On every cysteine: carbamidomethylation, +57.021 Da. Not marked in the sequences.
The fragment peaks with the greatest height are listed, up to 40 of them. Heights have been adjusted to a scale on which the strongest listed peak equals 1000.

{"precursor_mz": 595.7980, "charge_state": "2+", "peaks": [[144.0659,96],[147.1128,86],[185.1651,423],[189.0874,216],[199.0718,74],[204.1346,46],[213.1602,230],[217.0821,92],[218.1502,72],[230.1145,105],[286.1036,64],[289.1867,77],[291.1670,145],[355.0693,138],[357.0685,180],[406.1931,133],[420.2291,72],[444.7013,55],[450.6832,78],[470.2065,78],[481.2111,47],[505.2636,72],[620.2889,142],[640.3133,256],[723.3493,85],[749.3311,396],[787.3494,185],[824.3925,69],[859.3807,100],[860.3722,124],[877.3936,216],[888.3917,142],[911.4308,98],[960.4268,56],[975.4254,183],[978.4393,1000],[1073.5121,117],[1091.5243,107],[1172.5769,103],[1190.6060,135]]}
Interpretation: VLTQEDVDSGK (confidence 99%)
PTMs: none; Chemical formula: C49H83N13O21; Calculated mass: 1189.5826 Da; Precursor error: -1.0 ppm; Intensity explained: 58%; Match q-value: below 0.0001; Organism: Trichoplusia ni; Precursor neutral mass: 1189.581 Da; Residues the ladder does not order: none
Marked peaks: 147.11 [y1], 185.17 [a2], 204.13 [y2], 213.16 [b2], 230.11 [int TQ], 291.17 [y3], 406.19 [y4], 481.21 [y9-NH3++], 505.26 [y5], 620.29 [y6], 749.33 [y7], 859.38 [y8-H2O], 860.37 [y8-NH3], 877.39 [y8], 960.43 [y9-H2O], 978.44 [y9], 1073.51 [y10-H2O], 1091.52 [y10]

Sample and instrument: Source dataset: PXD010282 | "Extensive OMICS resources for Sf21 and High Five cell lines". Species in the dataset: Spodoptera frugiperda and Trichoplusia ni. Sample details: strain: High Five; material: cells; extract: tryptic peptides, high pH reversed-phase prefractionated; method: MaxQuant Andromeda peak list, HCD FTMS. The peptides result from digestion with trypsin. Peaks come from MaxQuant's processed lists, in which most multiply charged fragments are given as 1+.